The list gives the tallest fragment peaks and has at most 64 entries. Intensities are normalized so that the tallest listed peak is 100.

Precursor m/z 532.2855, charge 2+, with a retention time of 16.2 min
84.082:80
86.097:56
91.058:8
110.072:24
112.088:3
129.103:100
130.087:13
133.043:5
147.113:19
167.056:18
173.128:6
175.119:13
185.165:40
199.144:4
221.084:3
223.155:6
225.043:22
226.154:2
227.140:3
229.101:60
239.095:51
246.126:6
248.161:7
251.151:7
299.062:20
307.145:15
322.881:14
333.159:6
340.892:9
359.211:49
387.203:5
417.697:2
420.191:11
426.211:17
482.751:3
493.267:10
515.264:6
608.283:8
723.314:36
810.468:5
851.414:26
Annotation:
y1+ +K	147.113
y2+ +T	248.161
y5+ +GTS	493.267
y6+ +D	608.283
y7+ +D	723.314
y8+ +K	851.414
y8++	426.211
y9++ +L	482.751
y1-H2O+	129.103
y1-NH3+	130.087
y8-NH3++	417.697
a2+	185.165
imm. K-NH3	84.082
imm. L/I	86.097
Sequence: VLKDDGTSTK
Confidence in the match: 99%
Modified residues: none | Monoisotopic mass: 1062.5557 Da | Share of listed intensity explained: 52% | Backbone bonds with an ion: 7 of 9 | Neutral mass: 1062.556 Da | Residues the ladder does not order: G6-S8

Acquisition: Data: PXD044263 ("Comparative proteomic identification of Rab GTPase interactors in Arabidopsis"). The sample analysed here came from Arabidopsis thaliana. Recorded for this sample: strain: Col-0; material: roots; treatment: naphthyl acetic acid; dose: 5 µM; time: 3 days after treatment (17 days growth); medium: 0.3x Murashige and Skoog, 1% sucrose, liquid; extract: anti-GFP co-immunoprecipitation of crosslinked microsomes. The proteins were cleaved with trypsin. The mass spectrometer was Q Exactive.